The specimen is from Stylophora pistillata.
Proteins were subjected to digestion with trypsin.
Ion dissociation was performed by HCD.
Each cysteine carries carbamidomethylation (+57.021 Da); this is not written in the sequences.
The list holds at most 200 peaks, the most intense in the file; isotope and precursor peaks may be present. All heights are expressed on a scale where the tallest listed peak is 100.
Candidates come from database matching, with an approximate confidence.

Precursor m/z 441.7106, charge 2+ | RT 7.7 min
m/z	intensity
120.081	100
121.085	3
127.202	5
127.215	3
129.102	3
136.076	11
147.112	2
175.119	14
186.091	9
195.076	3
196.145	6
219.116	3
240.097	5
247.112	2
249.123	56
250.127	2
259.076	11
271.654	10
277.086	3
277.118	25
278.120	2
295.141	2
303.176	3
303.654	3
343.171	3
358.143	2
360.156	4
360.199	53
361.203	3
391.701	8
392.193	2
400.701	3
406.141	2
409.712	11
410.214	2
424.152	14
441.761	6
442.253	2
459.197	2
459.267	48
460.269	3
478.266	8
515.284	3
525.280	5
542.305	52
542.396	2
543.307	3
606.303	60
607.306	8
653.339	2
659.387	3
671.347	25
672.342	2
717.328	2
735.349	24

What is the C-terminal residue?
Arginine (R).

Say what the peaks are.
120.081 (immonium F) | 121.085 (immonium F isotope) | 175.119 (y1) | 219.116 (internal M(ox)V-CO) | 247.112 (internal M(ox)V) | 249.123 (a2) | 250.127 (a2 isotope) | 259.076 (internal EM(ox)-H2O) | 271.654 (y5-CH4SO²⁺) | 277.086 (internal EM(ox)) | 277.118 (b2) | 278.120 (b2 isotope) | 295.141 (y5-NH3²⁺) | 303.176 (y2) | 303.654 (y5²⁺) | 343.171 (y3-NH3) | 360.156 (b3-CH4SO) | 360.199 (y3) | 361.203 (y3 isotope) | 406.141 (b3-H2O) | 409.712 (prec-CH4SO²⁺) | 410.214 (prec-CH4SO²⁺ isotope) | 424.152 (b3) | 459.267 (y4) | 460.269 (y4 isotope) | 542.305 (y5-CH4SO) | 543.307 (y5-CH4SO isotope) | 606.303 (y5) | 607.306 (y5 isotope) | 671.347 (y6-CH4SO) | 717.328 (y6-H2O) | 735.349 (y6)

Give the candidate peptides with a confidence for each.
FEM(ox)VGQR
Confidence: firm

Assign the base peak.
The peak at m/z 120.081 belongs to immonium F, i.e. the immonium ion of phenylalanine.

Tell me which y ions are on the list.
y1, y2, y3, y4, y5 and y6.